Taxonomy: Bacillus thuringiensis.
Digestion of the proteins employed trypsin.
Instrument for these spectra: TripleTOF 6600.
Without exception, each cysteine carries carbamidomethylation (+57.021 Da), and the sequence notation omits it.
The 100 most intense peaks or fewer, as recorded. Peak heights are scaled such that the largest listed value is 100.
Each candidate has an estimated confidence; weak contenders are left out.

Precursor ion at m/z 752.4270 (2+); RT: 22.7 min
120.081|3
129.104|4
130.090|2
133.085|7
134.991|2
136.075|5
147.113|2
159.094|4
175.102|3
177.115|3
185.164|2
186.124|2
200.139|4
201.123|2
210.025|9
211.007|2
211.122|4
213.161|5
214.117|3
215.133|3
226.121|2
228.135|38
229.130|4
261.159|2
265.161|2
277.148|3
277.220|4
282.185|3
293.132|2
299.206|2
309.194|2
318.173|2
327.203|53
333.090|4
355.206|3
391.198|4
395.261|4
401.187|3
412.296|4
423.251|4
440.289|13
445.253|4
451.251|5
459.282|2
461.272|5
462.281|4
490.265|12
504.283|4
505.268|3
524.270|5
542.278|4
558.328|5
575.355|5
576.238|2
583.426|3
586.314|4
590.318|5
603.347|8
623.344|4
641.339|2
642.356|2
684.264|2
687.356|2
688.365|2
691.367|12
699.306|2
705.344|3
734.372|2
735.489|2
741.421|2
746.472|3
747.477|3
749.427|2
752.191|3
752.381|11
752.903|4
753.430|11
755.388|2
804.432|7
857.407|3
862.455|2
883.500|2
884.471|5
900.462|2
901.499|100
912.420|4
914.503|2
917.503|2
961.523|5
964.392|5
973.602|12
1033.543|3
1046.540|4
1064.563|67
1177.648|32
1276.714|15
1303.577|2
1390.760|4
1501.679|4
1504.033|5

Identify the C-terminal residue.
Lysine, written K.

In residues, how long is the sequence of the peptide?
It contains 13 residues.

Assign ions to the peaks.
129.104 is y1-H2O, 136.075 is imm Y, 147.113 is y1, 185.164 is internal VL-CO, 186.124 is internal NV-CO, 200.139 is a2, 201.123 is internal TV, 213.161 is internal VL, 214.117 is internal NV, 228.135 is b2, 261.159 is y2, 299.206 is a3, 309.194 is b3-H2O, 327.203 is b3, 440.289 is b4, 451.251 is y8++, 461.272 is y4, 490.265 is internal NVLY, 524.270 is y9-NH3++, 575.355 is a5, 590.318 is y5, 603.347 is b5, 691.367 is y6, 883.500 is y8-H2O, 884.471 is y8-NH3, 901.499 is y8, 1046.540 is y9-H2O, 1064.563 is y9, 1177.648 is y10, 1276.714 is y11, 1390.760 is y12

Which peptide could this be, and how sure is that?
1. INVLYPITETVNK: 99%